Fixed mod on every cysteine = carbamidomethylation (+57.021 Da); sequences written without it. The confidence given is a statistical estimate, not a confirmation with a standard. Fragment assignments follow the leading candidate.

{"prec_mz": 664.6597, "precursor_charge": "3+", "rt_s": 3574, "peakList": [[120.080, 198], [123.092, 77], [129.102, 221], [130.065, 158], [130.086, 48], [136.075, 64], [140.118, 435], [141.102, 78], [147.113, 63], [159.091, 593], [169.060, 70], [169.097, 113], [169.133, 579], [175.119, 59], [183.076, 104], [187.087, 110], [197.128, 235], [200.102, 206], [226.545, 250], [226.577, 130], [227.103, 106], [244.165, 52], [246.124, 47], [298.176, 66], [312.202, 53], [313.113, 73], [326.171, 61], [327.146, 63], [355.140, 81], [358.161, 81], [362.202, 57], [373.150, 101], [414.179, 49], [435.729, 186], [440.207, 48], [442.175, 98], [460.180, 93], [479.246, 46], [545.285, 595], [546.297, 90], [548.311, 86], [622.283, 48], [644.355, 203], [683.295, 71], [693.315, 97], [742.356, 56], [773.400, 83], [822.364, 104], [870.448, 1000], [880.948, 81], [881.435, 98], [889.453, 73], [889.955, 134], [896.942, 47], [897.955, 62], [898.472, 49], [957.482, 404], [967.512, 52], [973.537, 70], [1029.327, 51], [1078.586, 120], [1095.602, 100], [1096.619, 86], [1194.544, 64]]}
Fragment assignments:
y1-H2O	129.102
y1-NH3	130.086
y1	147.113
b2-NH3	183.076
b2	200.102
y4^2	246.124
y3	362.202
y5	622.283
y6	693.315
b14-H2O^2	742.356
y7	822.364
y16^2	896.942
y11	1194.544
Candidates:
  AQLDELKSDAVEAMESQK [90%]
Modifications: none
Calculated mass: 1990.9517 Da
Precursor error: +2.8 ppm
Share of listed intensity explained: 13%
Bonds covered: 8 of 17
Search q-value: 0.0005
Stretches of unproven order: A1-Q2, L3-K7, S8-V11, S16-Q17

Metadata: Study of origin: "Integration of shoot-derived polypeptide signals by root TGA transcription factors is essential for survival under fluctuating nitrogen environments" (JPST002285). The sample comes from Arabidopsis thaliana. The study asks how root TGA1 and TGA4 transcription factors integrate shoot-derived nitrogen deficiency signals (CEPD1, CEPD2, CEPDL2) and sufficiency signals (GrxS1-S8) to regulate high-affinity nitrate uptake in Arabidopsis. Digestion protease: trypsin. MS/MS on Orbitrap Exploris 480, fragmentation by HCD.